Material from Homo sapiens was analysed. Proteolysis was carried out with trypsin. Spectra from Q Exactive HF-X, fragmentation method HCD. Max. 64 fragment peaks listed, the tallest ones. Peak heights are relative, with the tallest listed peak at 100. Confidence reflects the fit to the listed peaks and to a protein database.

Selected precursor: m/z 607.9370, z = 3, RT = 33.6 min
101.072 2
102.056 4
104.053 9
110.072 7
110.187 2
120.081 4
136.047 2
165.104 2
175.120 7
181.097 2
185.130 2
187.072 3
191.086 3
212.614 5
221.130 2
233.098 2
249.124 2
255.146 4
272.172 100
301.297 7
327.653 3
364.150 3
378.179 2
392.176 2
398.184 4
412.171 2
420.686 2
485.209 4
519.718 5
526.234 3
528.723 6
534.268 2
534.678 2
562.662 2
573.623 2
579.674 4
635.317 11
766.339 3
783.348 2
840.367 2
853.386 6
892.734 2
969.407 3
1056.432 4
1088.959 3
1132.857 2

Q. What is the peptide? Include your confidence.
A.
- PYHQQEGESMTFDPR (prob. 99%)

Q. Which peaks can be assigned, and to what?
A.
mz,ion
175.120,y1
272.172,y2
534.268,y4
635.317,y5
853.386,y7
398.184,b3
327.653,b5++
783.348,b6
392.176,b6++
840.367,b7
420.686,b7++
969.407,b8
485.209,b8++
1056.432,b9
528.723,b9++
255.146,y2-NH3
412.171,b7-NH3++
519.718,b9-H2O++
187.072,EG internal
221.130,TF-CO internal
233.098,MT internal
249.124,TF internal
364.150,TFD internal
101.072,immonium Q
102.056,immonium E
104.053,immonium M
110.072,immonium H
120.081,immonium F